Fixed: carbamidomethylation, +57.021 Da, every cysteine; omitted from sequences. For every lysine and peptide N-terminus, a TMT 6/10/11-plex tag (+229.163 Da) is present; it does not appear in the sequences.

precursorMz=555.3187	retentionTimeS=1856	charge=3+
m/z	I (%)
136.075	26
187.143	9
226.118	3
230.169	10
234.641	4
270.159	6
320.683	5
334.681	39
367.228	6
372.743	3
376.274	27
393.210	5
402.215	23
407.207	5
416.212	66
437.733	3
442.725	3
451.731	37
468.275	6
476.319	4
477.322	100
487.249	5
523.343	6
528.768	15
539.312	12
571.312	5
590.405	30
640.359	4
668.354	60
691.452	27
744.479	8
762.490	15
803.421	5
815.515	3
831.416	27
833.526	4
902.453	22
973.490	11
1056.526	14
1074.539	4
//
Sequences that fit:
1. HTAEYAATITK | 99%
PTMs: only the fixed ones; Precursor mass error: -0.2 ppm; Explained intensity: 91%; Cleavages seen: 10 of 10; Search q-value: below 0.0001; Taxon: Felis catus; Neutral mass: 1662.934 Da; Stretches of unproven order: none
Identified fragments:
477.322: y2
416.212: b5 2+
668.354: b4
334.681: b4 2+
451.731: b6 2+
590.405: y3
376.274: y1
691.452: y4
831.416: b5
136.075: imm(Y)
902.453: b6
528.768: b8-H2O 2+
762.490: y5
1056.526: b8-H2O
539.312: b3
973.490: b7
230.169: intact tag
744.479: y5-H2O
270.159: b3 2+
367.228: b1
468.275: b2
487.249: b7 2+
803.421: a5
407.207: b5-H2O 2+
833.526: y6
640.359: y10-H2O 2+
234.641: b2 2+
1074.539: b8
815.515: y6-H2O
372.743: y5-H2O 2+
442.725: b6-H2O 2+

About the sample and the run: organism=Felis catus. Recorded for this sample: material: kidney cortex. Digestion was done with trypsin. Instrument of acquisition: Orbitrap Fusion Lumos.